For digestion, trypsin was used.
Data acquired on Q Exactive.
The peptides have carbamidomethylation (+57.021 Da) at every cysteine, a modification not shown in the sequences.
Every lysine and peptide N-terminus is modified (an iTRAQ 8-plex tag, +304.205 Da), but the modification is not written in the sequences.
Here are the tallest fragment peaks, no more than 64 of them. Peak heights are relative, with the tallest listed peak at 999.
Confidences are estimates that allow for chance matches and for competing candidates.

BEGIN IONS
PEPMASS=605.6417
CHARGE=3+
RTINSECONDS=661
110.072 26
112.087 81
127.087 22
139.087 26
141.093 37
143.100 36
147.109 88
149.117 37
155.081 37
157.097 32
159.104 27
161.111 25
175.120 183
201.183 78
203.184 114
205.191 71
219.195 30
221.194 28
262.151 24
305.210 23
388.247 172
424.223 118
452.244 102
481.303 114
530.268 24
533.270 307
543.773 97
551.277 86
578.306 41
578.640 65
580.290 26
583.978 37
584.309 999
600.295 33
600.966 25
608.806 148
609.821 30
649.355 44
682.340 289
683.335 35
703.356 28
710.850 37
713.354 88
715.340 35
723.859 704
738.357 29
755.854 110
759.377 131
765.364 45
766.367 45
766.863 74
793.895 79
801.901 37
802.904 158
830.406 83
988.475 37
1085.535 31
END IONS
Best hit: M[+15.9949]FGGPGTASRPSSSR (0.99)
Formula: C68[13C]7H123N24[15N]O25S
Calculated mass: 1813.9048 Da
Precursor error: -0.8 ppm
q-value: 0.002
Observed mass: 1813.903 Da
Ions assigned: 112.087 (R-NH3 immonium), 175.120 (y1+), 262.151 (y2+), 305.210 (whole tag), 424.223 (y8++), 452.244 (b1+), 533.270 (y5+), 580.290 (y12++), 584.309 (p-CH4SO+++), 600.295 (y13-NH3++), 608.806 (y13++), 682.340 (y14++), 713.354 (b4+), 759.377 (y7-NH3+), 830.406 (y8-NH3+), 988.475 (y10-NH3+), 1085.535 (y11-NH3+)